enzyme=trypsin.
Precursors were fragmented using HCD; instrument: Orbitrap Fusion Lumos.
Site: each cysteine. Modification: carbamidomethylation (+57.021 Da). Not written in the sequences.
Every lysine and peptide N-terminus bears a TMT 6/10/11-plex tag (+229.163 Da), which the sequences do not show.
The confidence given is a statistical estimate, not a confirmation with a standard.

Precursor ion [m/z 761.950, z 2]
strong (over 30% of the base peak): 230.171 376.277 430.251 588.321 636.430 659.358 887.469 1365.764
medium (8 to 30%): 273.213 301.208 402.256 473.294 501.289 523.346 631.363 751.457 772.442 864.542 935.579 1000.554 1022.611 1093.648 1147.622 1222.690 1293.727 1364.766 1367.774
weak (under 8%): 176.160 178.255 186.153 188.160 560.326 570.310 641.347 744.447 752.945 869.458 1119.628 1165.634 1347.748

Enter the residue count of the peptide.
Number of residues: 10.

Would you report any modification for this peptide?
No, nothing to report.

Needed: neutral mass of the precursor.
The expression (m/z − 1.00728) × 2 evaluates to 1521.885 Da.

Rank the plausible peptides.
AEASALDLFK
How sure: confident

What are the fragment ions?
376.277 y1
523.346 y2
636.430 y3
751.457 y4
864.542 y5
935.579 y6
1022.611 y7
1093.648 y8
1222.690 y9
301.208 b1
430.251 b2
501.289 b3
588.321 b4
659.358 b5
772.442 b6
887.469 b7
1000.554 b8
1147.622 b9
570.310 b4-H2O
641.347 b5-H2O
869.458 b7-H2O
273.213 a1
402.256 a2
473.294 a3
560.326 a4
631.363 a5
744.447 a6
1119.628 a9
752.945 parent-H2O++
230.171 intact tag